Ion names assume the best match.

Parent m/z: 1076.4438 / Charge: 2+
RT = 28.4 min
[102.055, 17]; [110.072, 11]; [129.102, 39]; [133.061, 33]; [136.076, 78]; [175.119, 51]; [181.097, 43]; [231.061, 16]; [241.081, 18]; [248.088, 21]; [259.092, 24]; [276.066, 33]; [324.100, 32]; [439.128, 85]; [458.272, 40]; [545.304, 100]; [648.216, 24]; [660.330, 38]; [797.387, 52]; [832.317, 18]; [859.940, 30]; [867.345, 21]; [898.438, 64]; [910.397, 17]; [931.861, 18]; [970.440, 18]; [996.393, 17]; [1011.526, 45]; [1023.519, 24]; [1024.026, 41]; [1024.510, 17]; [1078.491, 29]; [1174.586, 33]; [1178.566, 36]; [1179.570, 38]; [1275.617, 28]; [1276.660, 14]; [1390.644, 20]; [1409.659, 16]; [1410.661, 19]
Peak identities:
| m/z | ion |
|---|---|
| 110.072 | immonium H |
| 136.076 | immonium Y |
| 175.119 | y1 |
| 276.066 | C(cam)D internal |
| 324.100 | b2 |
| 439.128 | b3 |
| 458.272 | y4 |
| 545.304 | y5 |
| 660.330 | y6 |
| 797.387 | y7 |
| 898.438 | y8 |
| 1011.526 | y9 |
| 1174.586 | y10 |
Proposed sequence: YC(cam)DYC(cam)DTYLTHDSPSVR (99%)
PTMs: carbamidomethylation on C2 and carbamidomethylation on C5; Theoretical neutral mass: 2150.8674 Da; Mass error: +2.6 ppm; Order taken from the database: Y1-C2, Y4-T7, P14-V16

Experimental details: This one is from Homo sapiens. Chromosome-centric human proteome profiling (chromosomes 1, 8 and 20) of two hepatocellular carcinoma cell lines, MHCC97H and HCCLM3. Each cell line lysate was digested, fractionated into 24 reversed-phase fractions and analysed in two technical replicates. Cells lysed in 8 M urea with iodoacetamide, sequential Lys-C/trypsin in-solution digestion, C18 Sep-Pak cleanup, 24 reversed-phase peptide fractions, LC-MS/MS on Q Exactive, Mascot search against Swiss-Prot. Conditions of this sample: run type: fraction series; strain: HCCLM3; material: cells; health: hepatocellular carcinoma; method: Q Exactive, data-dependent LC-MS/MS. Fragmentation type: HCD.